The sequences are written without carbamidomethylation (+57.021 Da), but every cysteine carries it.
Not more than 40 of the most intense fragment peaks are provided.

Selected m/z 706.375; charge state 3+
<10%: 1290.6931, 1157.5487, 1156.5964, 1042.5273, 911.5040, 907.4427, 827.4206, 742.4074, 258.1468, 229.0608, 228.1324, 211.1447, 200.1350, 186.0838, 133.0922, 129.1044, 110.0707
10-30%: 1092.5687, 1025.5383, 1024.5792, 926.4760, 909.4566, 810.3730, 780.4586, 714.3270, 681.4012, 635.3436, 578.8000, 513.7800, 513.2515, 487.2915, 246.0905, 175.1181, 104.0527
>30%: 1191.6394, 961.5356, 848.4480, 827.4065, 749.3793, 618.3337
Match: MNPAVSNLVVMLVMMQLAR
Conf.: 99%
Molecular formula: C91H161N25O24S4 | Monoisotopic mass: 2116.1029 Da | Explained intensity: 77% | Bond coverage: 12 of 18 | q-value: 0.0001 | Neutral mass: 2116.103 Da | Order not shown by the fragments: M1-N2, P3-V5, S6-N7, Q16-A18
Peak identities:
  848.45 y7
  749.38 y6
  827.41 b8
  961.54 y8
  1191.64 y10
  618.33 y5
  1025.54 b10
  104.05 Imm-M
  1092.57 y9
  246.09 b2
  714.33 b7
  513.25 b5
  909.46 b9-NH3
  926.48 b9
  175.12 y1
  487.29 y4
  810.37 b8-NH3
  1156.60 b11
  1290.69 y11
  228.13 int(NL)
  229.06 b2-NH3
  258.15 int(AVS)

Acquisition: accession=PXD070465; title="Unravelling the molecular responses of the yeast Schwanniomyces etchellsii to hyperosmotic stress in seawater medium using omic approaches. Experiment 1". Conditions of this sample: organism: Schwanniomyces etchellsii; strain: CECT 11406; material: yeast cells. The digestion used trypsin. These spectra were measured on TripleTOF 6600+.